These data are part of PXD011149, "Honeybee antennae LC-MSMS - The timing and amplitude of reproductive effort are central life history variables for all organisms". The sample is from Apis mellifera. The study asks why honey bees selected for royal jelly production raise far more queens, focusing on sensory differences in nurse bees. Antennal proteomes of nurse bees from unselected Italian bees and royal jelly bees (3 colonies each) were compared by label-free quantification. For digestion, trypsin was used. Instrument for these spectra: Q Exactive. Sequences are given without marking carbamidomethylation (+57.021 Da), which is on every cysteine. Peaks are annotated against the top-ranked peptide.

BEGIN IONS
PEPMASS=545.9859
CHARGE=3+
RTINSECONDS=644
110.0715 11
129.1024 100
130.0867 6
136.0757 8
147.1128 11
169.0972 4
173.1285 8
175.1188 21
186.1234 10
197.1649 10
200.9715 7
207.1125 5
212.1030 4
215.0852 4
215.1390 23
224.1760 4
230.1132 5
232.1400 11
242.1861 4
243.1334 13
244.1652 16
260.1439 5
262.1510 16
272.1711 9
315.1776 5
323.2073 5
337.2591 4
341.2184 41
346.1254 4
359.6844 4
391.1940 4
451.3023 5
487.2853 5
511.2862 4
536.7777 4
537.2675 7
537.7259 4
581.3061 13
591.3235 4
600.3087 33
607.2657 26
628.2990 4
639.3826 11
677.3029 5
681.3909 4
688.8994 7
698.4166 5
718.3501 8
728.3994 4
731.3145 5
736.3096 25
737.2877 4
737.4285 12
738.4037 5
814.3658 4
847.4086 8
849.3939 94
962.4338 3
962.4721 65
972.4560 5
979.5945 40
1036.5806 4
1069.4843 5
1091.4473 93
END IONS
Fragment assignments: {"129.10": "y1-H2O+", "130.09": "y1-NH3+", "147.11": "y1+", "215.14": "a2+", "243.13": "b2+", "244.17": "y2+", "323.21": "y3-H2O+", "341.22": "y3+", "451.30": "y4-H2O+", "681.39": "y6-NH3+", "688.90": "y13-NH3++", "698.42": "y6+", "979.59": "y9+"}
Potential peptides: {"IEQTGKPAIQTKPPK": "90%"}
Elemental formula: C73H126N20O22
Error: +0.2 ppm
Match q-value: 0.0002
Source protein: Protein lethal(2)essential for life (724274, A0A7M7FYH1)
Residues: 167-181
Neutral mass: 1634.936 Da